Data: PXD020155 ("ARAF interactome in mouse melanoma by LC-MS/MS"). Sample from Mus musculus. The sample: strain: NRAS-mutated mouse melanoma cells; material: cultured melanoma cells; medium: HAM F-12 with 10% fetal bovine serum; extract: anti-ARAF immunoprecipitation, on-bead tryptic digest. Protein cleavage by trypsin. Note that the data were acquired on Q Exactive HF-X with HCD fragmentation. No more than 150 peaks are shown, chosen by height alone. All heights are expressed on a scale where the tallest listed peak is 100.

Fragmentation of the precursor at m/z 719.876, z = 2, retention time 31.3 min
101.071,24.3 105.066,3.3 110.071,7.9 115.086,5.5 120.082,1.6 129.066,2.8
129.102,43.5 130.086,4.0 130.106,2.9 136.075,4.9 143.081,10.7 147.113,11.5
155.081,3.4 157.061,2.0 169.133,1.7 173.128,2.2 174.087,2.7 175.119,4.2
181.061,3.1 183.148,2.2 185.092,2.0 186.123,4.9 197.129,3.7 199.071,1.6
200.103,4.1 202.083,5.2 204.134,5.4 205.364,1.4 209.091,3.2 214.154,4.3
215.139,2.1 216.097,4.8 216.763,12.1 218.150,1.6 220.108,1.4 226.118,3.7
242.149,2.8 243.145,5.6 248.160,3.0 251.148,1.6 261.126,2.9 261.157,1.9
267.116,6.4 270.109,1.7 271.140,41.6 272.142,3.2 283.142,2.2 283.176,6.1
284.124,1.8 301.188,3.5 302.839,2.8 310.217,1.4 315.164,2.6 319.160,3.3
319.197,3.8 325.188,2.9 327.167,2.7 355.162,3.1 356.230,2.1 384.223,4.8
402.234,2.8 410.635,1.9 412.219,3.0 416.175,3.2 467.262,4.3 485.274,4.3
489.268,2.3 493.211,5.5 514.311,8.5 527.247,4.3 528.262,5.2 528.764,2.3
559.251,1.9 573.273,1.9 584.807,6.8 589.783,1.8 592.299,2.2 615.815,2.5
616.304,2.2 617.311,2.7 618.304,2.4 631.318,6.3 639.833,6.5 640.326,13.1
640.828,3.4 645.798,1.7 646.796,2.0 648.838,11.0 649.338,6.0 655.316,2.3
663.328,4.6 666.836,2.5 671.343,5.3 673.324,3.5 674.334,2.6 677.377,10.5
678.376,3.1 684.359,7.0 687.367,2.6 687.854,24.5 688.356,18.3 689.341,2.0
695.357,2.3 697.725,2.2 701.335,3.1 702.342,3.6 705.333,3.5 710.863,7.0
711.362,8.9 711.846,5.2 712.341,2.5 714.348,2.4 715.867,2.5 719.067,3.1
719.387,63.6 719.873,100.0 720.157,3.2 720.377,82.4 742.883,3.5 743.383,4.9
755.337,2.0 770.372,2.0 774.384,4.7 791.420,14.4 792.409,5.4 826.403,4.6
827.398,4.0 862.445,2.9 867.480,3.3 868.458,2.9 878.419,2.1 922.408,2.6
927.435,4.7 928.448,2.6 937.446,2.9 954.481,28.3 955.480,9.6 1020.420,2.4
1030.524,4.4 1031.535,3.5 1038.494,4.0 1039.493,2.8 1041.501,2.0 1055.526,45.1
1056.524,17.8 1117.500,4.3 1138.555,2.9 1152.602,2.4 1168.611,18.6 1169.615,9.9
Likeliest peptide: AAQLTYNYGRGPK
Est. probability: 0.95
PTMs: none | Share of listed intensity explained: 62% | From protein: Transcriptional repressor NF-X1 (Nfx1, B1AY10) | Organism: Mus musculus | Precursor neutral mass: 1437.737 Da | Order not shown by the fragments: G9-R10, G11-P12
Matched peaks:
101.071 → imm(Q)
115.086 → a2
129.102 → y1-H2O
130.086 → y1-NH3
130.106 → y1-H2O 13C
136.075 → imm(Y)
143.081 → b2
147.113 → y1
155.081 → int GP
197.129 → int LT-H2O
200.103 → int AQ
214.154 → int QL-CO
215.139 → int LT
242.149 → int QL
243.145 → a3
271.140 → b3
272.142 → b3 13C
283.176 → y3-H2O
301.188 → y3
356.230 → a4
384.223 → b4
467.262 → b5-H2O
485.274 → b5
514.311 → y5
528.262 → y9 2+
528.764 → y9 2+ 13C
584.807 → y10 2+
589.783 → b11-NH3 2+
631.318 → b6-NH3
639.833 → y11-H2O 2+
640.326 → y11-NH3 2+
640.828 → y11-NH3 2+ 13C
648.838 → y11 2+
649.338 → y11 2+ 13C
677.377 → y6
678.376 → y6 13C
684.359 → y12 2+
710.863 → prec-H2O 2+
711.362 → prec-NH3 2+
719.873 → prec 2+
720.377 → prec 2+ 13C
774.384 → y7-NH3
791.420 → y7
937.446 → y8-NH3
954.481 → y8
955.480 → y8 13C
1038.494 → y9-NH3
1039.493 → y9-NH3 13C
1055.526 → y9
1056.524 → y9 13C
1138.555 → b10
1168.611 → y10
1169.615 → y10 13C